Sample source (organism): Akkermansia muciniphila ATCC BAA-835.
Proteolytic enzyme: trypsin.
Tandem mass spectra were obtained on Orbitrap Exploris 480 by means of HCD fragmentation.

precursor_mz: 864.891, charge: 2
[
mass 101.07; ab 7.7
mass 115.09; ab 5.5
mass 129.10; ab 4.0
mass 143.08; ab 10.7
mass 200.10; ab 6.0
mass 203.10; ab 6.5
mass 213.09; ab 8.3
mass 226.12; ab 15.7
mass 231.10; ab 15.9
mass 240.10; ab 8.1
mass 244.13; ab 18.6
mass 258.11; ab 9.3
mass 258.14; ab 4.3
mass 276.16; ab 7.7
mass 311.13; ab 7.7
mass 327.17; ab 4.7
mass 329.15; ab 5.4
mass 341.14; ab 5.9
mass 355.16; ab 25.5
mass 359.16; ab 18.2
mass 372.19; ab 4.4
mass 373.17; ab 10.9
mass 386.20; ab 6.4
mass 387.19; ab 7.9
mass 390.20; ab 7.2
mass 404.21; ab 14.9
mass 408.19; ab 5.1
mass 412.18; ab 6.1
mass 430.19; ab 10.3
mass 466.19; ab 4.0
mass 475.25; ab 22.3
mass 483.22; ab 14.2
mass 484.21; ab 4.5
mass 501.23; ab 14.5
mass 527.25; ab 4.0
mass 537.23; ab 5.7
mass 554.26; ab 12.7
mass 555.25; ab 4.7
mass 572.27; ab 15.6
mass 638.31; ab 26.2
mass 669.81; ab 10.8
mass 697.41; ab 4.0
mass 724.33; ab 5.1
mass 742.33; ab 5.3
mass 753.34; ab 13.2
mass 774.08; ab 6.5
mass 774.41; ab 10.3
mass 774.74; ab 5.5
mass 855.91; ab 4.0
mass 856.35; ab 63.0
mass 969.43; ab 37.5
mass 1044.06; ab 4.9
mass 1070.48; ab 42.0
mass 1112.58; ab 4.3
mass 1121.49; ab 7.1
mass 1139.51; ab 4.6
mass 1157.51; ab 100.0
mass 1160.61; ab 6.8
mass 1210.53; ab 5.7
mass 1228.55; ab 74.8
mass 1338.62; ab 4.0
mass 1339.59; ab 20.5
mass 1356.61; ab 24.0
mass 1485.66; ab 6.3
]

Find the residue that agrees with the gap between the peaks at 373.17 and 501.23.
The observed gap, 128.06, agrees with the residue mass of glutamine (Q), 128.06.

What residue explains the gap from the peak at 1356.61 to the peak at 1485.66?
Gap 129.05: glutamate (E), residue mass 129.04.

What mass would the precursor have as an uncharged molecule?
1727.767 Da, obtained as 2 × (m/z − 1.00728).

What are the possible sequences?
AATEQASTICDYAQEK, probability 0.99

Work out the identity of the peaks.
{"imm. Q": 101.07, "a2": 115.09, "y1-H2O": 129.10, "b2": 143.08, "int(QA)": 200.10, "int(TE-CO)": 203.10, "int(TE-H2O)": 213.09, "b3-H2O": 226.12, "int(TE)": 231.10, "int(EQ-H2O)": 240.10, "b3": 244.13, "int(EQ)": 258.11, "y2-H2O": 258.14, "y2": 276.16, "int(EQA-H2O)": 311.13, "int(EQA)": 329.15, "int(TEQ-H2O)": 341.14, "b4-H2O": 355.16, "int(TEQ)": 359.16, "b4": 373.17, "y3-H2O": 386.20, "y3-NH3": 387.19, "y3": 404.21, "int(ATEQ)": 430.19, "y4": 475.25, "b5-H2O": 483.22, "b5": 501.23, "b6-H2O": 554.26, "b6": 572.27, "y5": 638.31, "y12-H2O++": 669.81, "b8-H2O": 742.33, "y6": 753.34, "y7": 856.35, "y8": 969.43, "y9": 1070.48, "y10-H2O": 1139.51, "y10": 1157.51, "y11-H2O": 1210.53, "y11": 1228.55, "y12-NH3": 1339.59, "y12": 1356.61, "y13": 1485.66}

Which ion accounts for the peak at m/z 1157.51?
The m/z 1157.51 peak is y10, meaning the last 10 residues (STICDYAQEK), charge 1+.